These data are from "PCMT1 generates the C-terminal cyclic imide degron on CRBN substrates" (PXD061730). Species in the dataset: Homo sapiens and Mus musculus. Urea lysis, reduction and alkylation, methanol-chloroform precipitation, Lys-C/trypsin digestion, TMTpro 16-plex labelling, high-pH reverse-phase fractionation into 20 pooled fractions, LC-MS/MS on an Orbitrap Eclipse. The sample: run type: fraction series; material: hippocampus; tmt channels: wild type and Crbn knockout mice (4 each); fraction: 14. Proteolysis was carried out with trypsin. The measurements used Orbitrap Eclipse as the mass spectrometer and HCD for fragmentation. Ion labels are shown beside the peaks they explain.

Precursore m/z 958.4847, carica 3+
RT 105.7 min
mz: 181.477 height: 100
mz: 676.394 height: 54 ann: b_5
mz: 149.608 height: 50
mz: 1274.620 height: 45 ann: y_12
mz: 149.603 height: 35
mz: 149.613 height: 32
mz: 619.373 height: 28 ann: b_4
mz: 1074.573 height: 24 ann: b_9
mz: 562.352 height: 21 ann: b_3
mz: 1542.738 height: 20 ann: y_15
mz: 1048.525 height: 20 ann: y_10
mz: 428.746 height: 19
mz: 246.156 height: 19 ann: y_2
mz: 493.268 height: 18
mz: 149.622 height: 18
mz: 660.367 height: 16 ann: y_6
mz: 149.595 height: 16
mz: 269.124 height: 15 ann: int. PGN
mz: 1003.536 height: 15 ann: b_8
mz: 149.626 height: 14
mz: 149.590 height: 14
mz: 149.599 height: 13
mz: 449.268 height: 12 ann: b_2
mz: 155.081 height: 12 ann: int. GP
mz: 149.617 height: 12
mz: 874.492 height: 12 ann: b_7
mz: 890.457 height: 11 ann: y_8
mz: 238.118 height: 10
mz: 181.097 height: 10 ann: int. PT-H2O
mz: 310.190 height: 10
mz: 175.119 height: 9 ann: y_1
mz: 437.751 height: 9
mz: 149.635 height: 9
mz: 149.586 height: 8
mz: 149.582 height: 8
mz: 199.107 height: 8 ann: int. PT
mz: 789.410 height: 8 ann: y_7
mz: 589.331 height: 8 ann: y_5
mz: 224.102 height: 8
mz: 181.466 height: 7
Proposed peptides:
  (+304.21)-GSLGGPTEALGSPGNPEGTTEATLEAR (0.99)
Theoretical neutral mass: 2872.4375 Da
Mass error: -1.8 ppm
Backbone bonds with an ion: 16 of 26
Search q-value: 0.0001
Protein match: Paxillin (Pxn, A0A1D5RMM8)
Protein positions: 502-528
Taxon: Mus musculus
Order not fixed by the main ion series: G1-S2, P6-T7, L10-S12, P13-N15, P16-E17, G18-T19, T23-E25